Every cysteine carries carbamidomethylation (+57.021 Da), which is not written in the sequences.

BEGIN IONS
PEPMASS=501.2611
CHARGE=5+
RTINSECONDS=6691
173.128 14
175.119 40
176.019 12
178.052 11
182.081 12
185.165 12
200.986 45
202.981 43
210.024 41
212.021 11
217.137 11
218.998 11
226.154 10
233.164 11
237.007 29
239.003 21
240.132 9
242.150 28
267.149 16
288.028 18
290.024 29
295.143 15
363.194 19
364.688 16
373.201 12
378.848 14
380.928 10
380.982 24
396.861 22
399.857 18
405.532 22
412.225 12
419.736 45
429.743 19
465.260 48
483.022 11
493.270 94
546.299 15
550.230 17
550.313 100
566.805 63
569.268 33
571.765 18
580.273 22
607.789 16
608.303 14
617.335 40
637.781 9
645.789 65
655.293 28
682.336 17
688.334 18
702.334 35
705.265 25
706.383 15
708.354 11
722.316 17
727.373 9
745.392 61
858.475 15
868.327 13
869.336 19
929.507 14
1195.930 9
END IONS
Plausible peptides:
1. KSTDHPKYSDMIVAAIQAEKNR | probable
Modified residues: none
Molecular formula: C107H176N32O35S
Monoisotopic mass: 2501.2697 Da
Error: -0.2 ppm
Explained intensity: 39%
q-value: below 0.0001
Observed mass: 2501.269 Da
What each peak is: 175.119 [y1], 546.299 [y4], 617.335 [y5], 745.392 [y6], 373.201 [y6^2+], 858.475 [y7], 429.743 [y7^2+], 929.507 [y8], 465.260 [y8^2+], 550.313 [y10^2+], 569.268 [b5], 580.273 [b10^2+], 645.789 [b11^2+], 702.334 [b12^2+], 727.373 [y6-18], 364.688 [y6-17^2+], 571.765 [b10-17^2+], 242.150 [internal-VAA], 722.316 [internal-PKYSDM]

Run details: The study covers Homo sapiens and Mus musculus. Proteolytic enzyme: trypsin. Measurements were performed with Q Exactive as the instrument.